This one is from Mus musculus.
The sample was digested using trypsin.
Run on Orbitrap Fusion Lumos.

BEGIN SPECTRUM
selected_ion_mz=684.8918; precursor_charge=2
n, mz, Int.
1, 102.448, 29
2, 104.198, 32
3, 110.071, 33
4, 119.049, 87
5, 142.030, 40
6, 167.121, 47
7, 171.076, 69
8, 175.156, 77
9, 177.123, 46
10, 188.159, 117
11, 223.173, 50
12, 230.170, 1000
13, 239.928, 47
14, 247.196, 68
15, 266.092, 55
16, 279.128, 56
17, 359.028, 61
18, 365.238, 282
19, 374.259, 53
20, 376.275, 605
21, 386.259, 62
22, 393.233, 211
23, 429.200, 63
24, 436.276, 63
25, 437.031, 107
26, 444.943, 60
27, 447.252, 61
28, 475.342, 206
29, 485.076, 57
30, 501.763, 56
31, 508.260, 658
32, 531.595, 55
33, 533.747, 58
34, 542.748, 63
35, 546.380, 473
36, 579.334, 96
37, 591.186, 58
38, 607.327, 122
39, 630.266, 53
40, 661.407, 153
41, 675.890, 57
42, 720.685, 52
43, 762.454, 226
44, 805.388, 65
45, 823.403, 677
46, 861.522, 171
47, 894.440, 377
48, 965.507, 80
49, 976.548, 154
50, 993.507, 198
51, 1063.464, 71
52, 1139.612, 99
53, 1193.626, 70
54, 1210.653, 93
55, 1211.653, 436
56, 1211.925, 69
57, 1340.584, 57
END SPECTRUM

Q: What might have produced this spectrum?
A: {"(+229.16)-YDVTDAVK(+229.16)": "confident"}

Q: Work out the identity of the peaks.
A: 376.28 [y1]; 475.34 [y2]; 546.38 [y3]; 661.41 [y4]; 762.45 [y5]; 861.52 [y6]; 976.55 [y7]; 393.23 [b1]; 508.26 [b2]; 607.33 [b3]; 823.40 [b5]; 894.44 [b6]; 993.51 [b7]; 805.39 [b5-H2O]; 365.24 [a1]; 579.33 [a3]; 965.51 [a7]; 675.89 [parent-H2O^2+]; 230.17 [whole tag]

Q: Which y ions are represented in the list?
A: y1, y2, y3, y4, y5, y6 and y7.

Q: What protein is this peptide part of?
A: Collagen alpha-5(VI) chain (Col6a5, A6H584), residues 1153 to 1160.